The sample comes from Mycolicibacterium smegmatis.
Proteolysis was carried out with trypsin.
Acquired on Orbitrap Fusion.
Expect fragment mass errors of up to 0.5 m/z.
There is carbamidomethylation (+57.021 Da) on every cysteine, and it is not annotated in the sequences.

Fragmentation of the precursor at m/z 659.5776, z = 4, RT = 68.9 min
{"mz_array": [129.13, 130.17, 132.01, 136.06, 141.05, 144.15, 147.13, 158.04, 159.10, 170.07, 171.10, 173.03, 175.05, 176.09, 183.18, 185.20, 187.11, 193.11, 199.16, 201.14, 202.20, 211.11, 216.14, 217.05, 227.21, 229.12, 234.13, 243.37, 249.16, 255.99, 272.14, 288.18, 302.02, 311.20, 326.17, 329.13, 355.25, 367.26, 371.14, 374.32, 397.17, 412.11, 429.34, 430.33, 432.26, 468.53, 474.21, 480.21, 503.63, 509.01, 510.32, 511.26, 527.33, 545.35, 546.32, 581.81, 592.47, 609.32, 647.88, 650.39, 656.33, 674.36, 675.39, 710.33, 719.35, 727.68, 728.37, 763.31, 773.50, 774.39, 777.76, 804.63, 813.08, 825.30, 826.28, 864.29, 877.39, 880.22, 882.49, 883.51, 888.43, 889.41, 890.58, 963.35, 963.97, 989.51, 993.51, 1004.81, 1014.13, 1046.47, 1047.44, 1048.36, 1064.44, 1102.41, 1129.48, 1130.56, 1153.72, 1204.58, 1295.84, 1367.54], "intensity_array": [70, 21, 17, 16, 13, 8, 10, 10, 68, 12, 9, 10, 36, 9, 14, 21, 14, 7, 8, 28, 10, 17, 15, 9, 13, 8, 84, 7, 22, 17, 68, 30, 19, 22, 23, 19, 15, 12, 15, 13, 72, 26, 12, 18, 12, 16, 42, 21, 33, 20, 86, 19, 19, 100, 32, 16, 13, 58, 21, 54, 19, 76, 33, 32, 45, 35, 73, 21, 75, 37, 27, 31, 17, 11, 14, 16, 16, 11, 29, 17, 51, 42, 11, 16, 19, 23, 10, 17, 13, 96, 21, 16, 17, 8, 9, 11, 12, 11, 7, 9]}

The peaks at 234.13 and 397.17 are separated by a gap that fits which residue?
Gap of 163.04 observed, consistent with residue mass 163.06 for tyrosine (Y).

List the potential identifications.
WDEDGEKRIPLDVAEGDTVIYSK
P(correct): 99%

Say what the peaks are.
129.13 (y(1)-H2O), 136.06 (imm(Y)), 147.13 (y(1)), 159.10 (imm(W)), 199.16 (y(3)²⁺), 216.14 (y(2)-H2O or b(3)²⁺), 234.13 (y(2)), 302.02 (b(2)), 397.17 (y(3)), 510.32 (y(4)), 511.26 (y(4) isotope), 609.32 (y(5)), 710.33 (y(6)), 727.68 (b(12)²⁺), 813.08 (b(14)²⁺), 825.30 (y(7)), 877.39 (b(15)²⁺), 882.49 (y(8)), 883.51 (y(8) isotope), 888.43 (y(16)²⁺), 963.35 (b(17)²⁺), 993.51 (y(9)-H2O), 1014.13 (b(18)²⁺), 1129.48 (b(9))

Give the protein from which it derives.
Co-chaperonin GroES (groES, A0QSS3), residues 51 to 73.